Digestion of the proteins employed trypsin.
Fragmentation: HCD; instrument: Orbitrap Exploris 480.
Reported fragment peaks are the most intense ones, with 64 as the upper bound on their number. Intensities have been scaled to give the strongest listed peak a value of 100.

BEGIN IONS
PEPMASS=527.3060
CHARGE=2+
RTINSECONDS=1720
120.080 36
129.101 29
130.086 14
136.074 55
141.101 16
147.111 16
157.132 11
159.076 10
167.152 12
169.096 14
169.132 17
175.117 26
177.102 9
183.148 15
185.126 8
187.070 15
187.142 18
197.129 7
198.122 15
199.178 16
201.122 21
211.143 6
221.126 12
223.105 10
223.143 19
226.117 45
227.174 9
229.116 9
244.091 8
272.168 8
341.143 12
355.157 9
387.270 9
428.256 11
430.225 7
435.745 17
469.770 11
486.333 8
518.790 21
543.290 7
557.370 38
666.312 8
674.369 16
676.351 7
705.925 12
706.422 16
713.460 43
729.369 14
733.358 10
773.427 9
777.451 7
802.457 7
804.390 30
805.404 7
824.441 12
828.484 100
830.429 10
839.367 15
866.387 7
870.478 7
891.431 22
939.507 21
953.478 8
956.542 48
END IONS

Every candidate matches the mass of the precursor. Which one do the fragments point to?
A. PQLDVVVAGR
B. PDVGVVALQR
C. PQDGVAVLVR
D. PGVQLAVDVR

PQDGVAVLVR, choice C.

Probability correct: 99%
Matched peaks:
175.12	y1
198.12	a2
226.12	b2
341.14	b3
387.27	y3
469.77	y9-H2O 2+
486.33	y4
518.79	precursor-NH3 2+
557.37	y5
713.46	y7
828.48	y8
939.51	y9-NH3
956.54	y9